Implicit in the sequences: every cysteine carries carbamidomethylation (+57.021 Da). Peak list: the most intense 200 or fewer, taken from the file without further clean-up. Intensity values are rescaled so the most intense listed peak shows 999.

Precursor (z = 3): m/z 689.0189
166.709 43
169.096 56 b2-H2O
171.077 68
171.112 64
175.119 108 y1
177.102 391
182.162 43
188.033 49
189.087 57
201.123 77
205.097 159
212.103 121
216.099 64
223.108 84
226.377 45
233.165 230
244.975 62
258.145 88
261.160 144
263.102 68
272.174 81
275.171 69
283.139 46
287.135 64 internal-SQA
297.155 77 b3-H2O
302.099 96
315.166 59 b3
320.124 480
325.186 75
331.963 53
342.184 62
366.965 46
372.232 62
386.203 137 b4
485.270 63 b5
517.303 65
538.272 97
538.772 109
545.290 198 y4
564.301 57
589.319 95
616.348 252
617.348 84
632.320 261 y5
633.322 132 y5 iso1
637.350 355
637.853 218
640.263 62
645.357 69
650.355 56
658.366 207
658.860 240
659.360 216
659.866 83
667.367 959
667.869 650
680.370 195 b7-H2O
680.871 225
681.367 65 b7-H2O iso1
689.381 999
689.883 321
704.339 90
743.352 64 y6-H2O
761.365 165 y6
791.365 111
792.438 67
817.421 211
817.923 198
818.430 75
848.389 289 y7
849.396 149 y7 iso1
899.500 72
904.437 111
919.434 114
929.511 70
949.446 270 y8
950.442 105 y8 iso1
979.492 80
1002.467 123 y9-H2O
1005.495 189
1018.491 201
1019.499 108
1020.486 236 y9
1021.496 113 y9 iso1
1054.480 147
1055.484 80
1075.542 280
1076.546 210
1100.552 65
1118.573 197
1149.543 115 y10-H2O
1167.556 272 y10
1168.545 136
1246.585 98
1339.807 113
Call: VSQAVVNSLFATSESPLCR
Certainty: 99%
Other contenders: none
Modifications: only the fixed ones; Monoisotopic mass: 2064.0310 Da; Precursor mass error: +1.9 ppm; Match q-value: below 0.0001; Protein: General negative regulator of transcription subunit 1 (CDC39, P25655); Residues: 1420-1438; Protein's organism: Saccharomyces cerevisiae; Precursor neutral mass: 2064.035 Da; Residues the ladder does not order: V1-Q3, V6-L9, P16-C18

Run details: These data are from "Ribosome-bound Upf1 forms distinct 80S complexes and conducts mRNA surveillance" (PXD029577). In terms of species, the sample is from Saccharomyces cerevisiae. The study asks when and how the nonsense-mediated mRNA decay factors Upf1, Upf2 and Upf3 associate with ribosomes in yeast. FLAG-tagged wild-type and mutant Upf proteins were immunopurified with their bound ribosomes, and the input and immunopurified ribosome fractions were analysed by mass spectrometry. Biological triplicates of each strain were measured in technical triplicate. The proteins underwent trypsin digestion.